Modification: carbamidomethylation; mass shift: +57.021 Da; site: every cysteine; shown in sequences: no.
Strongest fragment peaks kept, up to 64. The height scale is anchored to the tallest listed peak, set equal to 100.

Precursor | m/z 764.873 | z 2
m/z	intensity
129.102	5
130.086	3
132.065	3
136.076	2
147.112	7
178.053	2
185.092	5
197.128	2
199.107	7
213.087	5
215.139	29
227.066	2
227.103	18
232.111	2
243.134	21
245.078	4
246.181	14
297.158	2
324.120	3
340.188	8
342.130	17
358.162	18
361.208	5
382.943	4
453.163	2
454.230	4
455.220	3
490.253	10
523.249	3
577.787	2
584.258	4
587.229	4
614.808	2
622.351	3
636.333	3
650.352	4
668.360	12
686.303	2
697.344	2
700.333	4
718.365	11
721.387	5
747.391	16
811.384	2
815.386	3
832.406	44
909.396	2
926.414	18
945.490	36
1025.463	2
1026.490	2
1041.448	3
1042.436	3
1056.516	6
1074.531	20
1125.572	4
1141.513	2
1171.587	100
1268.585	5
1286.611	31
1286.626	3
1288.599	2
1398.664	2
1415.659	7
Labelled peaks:
147.112  y1 +K
246.181  y2 +V
361.208  y3 +D
490.253  y4 +E
718.365  y6 +S(fo)I
832.406  y7 +N
945.490  y8 +I
1074.531  y9 +E
1171.587  y10 +P
1286.611  y11 +D
1415.659  y12 +E
243.134  b2 +IE
358.162  b3 +D
455.220  b4 +P
584.258  b5 +E
697.344  b6 +I
811.384  b7 +N
926.414  b8 +S(fo)
129.102  y1-H2O
130.086  y1-NH3
815.386  y7-NH3
1056.516  y9-H2O
577.787  y10-NH3^2
909.396  b8-NH3
215.139  a2
185.092  internal DP-CO
199.107  internal PE-CO
213.087  internal DP
227.066  internal ED-H2O
227.103  internal PE
245.078  internal ED
324.120  internal EDP-H2O
340.188  internal PEI
342.130  internal EDP
454.230  internal PEIN
First choice: IEDPEINS(fo)IEDVK [0.90]
Molecular formula: C65H105N15O27; Monoisotopic mass: 1527.7304 Da; Intensity explained: 82%; From protein: Protein RRP5 homolog (Pdcd11, Q6NS46); Protein's organism: Mus musculus; Neutral mass: 1527.731 Da; Stretches of unproven order: none

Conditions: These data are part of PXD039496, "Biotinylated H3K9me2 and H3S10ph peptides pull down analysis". The sample under study is from Mus musculus. Conditions of this sample: strain: EGFP-SSC cell line; material: spermatogonial stem cell lysate; treatment: H3K9me2 peptide bait; time: 48 h differentiation co-culture; extract: biotin-streptavidin peptide pull-down, on-bead digest. Proteins were subjected to digestion with trypsin. The instrument in this experiment was Orbitrap Fusion Lumos. Where isotope peaks gave a fragment's charge, it was converted to its singly charged m/z.